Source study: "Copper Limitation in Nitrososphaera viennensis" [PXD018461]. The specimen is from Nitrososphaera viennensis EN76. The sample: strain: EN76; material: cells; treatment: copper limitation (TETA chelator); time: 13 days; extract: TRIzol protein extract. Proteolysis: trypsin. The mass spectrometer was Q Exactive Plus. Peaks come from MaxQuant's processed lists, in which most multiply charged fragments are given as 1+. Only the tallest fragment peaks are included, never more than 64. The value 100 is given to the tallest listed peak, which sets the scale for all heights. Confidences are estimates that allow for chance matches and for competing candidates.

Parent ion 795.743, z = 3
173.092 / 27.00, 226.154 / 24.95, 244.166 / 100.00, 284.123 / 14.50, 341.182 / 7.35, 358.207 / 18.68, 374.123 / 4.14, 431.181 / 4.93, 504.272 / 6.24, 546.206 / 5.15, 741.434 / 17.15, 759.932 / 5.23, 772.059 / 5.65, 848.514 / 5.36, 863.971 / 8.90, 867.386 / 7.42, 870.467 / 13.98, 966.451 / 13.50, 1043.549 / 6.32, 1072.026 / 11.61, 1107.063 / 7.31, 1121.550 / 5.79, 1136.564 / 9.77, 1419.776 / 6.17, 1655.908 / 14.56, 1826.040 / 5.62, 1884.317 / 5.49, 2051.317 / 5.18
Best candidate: ATEEDLAHVAVKNHENGVLNPK (99%)
Monoisotopic mass: 2384.2084 Da; Bonds covered: 14 of 21; Organism: Nitrososphaera viennensis; Neutral mass: 2384.207 Da
Peaks accounted for:
244.166 → y2
173.092 → b2
226.154 → y2-18
358.207 → y3
741.434 → y7
1655.908 → y15
284.123 → b3-18
870.467 → y8
966.451 → b9
1136.564 → b11
863.971 → y16^2+
867.386 → b8
341.182 → y3-17
1107.063 → y20^2+
504.272 → y9^2+
1419.776 → y13
1121.550 → y10
759.932 → y14^2+
546.206 → b5
431.181 → b4
374.123 → EED internal